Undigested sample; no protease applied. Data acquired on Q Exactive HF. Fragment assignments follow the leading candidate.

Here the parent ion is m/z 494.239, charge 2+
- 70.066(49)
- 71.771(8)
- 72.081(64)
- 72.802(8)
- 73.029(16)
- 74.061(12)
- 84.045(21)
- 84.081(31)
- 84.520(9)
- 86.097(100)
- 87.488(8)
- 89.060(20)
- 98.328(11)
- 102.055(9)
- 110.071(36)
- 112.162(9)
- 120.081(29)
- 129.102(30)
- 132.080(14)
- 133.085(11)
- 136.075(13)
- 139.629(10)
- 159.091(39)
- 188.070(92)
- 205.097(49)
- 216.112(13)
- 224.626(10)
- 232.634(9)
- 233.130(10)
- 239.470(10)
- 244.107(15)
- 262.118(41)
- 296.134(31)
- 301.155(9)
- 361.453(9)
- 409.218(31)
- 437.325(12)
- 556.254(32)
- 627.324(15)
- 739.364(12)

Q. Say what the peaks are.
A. 205.097: y1 +W | 262.118: y2 +G | 296.134: b3 +SAH | 409.218: b4 +L | 556.254: b5 +M[Oxidation] | 244.107: y2-H2O | 72.081: immonium V | 86.097: immonium L/I | 110.071: immonium H | 159.091: immonium W

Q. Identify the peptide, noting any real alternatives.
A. SAHLM[Oxidation]VAGW (almost certain, 99%)

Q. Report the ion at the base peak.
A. The ion immonium L/I accounts for m/z 86.097: the immonium ion of leucine or isoleucine.

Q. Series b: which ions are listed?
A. b3, b4 and b5.

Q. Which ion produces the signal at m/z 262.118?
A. Assignment for m/z 262.118: y2, i.e. the last 2 residues (GW), charge 1+.

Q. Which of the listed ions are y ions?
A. y1 and y2.